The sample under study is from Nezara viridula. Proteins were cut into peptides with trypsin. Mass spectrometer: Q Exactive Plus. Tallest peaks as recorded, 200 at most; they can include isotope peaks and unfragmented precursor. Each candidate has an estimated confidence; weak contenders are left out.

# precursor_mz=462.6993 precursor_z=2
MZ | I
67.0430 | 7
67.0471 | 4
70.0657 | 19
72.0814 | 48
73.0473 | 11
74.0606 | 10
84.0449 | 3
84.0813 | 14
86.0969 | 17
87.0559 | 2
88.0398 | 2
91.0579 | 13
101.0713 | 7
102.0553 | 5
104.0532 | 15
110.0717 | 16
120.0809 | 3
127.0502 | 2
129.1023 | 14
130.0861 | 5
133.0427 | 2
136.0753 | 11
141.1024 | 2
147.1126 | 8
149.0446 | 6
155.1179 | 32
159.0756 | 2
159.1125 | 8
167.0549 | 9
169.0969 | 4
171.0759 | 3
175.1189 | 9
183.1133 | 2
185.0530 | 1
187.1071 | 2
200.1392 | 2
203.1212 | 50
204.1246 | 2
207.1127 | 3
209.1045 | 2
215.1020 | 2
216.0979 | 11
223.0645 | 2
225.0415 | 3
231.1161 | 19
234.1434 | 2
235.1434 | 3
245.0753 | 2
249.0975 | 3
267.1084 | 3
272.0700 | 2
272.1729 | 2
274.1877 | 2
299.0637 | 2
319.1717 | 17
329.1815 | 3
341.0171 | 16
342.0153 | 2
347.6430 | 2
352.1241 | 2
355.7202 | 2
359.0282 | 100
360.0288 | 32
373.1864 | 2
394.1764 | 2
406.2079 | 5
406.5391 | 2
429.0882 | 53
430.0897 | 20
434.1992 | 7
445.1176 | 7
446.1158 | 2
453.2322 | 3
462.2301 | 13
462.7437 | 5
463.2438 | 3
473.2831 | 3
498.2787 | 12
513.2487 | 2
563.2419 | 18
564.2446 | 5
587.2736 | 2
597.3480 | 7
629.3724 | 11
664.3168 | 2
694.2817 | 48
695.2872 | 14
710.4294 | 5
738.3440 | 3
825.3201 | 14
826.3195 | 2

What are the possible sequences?
VMMEDGSR (near certain)

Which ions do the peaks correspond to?
immonium V 72.08
immonium E-H2O 84.04
immonium D 88.04
immonium E 102.06
immonium M 104.05
y1 175.12
a2 203.12
a2 13C 204.12
b2 231.12
y3 319.17
y6(2+) 347.64
y4 434.20
y5 563.24
y5 13C 564.24
y6 694.28
y6 13C 695.29
y7 825.32
y7 13C 826.32

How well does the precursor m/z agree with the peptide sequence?
The expected m/z is 462.6993, making the error 0.0 ppm.

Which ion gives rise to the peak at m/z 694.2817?
m/z 694.2817 is labelled y6, which refers to the last 6 residues (MEDGSR), charge 1+.

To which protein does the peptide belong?
Phosphoglucomutase (NEZAVI_LOCUS3048, A0A9P0E1N4), residues 300 to 307.

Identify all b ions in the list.
b2.